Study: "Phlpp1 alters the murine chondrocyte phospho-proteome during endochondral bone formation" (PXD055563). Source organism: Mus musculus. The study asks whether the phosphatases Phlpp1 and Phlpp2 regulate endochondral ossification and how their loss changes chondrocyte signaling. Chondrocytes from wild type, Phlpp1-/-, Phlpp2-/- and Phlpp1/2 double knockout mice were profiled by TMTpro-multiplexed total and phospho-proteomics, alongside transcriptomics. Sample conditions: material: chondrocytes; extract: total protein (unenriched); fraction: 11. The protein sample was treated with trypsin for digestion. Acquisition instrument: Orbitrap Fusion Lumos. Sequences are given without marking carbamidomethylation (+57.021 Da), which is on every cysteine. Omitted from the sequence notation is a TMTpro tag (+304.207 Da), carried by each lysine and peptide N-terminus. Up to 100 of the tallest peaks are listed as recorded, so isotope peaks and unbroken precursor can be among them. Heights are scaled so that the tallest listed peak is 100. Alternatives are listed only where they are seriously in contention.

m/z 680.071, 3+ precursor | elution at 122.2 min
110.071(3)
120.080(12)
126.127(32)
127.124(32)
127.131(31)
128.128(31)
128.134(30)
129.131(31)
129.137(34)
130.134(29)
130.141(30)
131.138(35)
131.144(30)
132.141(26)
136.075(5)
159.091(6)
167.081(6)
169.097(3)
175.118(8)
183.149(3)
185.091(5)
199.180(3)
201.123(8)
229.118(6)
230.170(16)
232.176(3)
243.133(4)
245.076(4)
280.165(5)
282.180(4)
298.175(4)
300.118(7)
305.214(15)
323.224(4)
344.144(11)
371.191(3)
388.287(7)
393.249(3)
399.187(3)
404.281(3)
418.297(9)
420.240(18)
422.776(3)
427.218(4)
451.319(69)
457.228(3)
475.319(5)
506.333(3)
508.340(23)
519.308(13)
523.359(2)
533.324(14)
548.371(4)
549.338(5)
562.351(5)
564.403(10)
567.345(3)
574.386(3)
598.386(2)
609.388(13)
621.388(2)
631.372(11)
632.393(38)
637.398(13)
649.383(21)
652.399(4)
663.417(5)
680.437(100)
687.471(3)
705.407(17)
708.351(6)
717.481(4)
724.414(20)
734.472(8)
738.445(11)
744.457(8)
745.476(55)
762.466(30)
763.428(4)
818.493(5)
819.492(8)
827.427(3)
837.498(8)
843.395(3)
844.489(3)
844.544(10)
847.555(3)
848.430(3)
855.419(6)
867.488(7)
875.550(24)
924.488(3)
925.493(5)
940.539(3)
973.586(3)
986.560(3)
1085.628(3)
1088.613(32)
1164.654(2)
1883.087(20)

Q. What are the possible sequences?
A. N[Deamidated]VLIVEDIIDTGK, probability 0.99

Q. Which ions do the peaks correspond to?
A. 451.32 = y1 | 745.48 = b4 | 632.39 = b3 | 131.14 = tag reporter | 129.14 = tag reporter | 127.12 = tag reporter | 1088.61 = b7 | 126.13 = tag reporter | 128.13 = tag reporter | 127.13 = tag reporter | 129.13 = tag reporter | 128.13 = tag reporter | 130.14 = tag reporter | 131.14 = tag reporter | 130.13 = tag reporter | 132.14 = tag reporter | 508.34 = y2 | 724.41 = y4 | 420.24 = b1 | 305.21 = whole tag | 519.31 = b2 | 609.39 = y3 | 344.14 = internal-VED | 844.54 = b5 | 819.49 = y5-H2O | 837.50 = y5 | 717.48 = a4 | 973.59 = b6 | 457.23 = internal-IVED

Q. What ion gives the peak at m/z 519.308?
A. The ion b2 gives the peak at m/z 519.308; it corresponds to the first 2 residues (NV), charge 1+.

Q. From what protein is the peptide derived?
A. Hypoxanthine-guanine phosphoribosyltransferase (Hprt1, P00493), residues 129 to 141.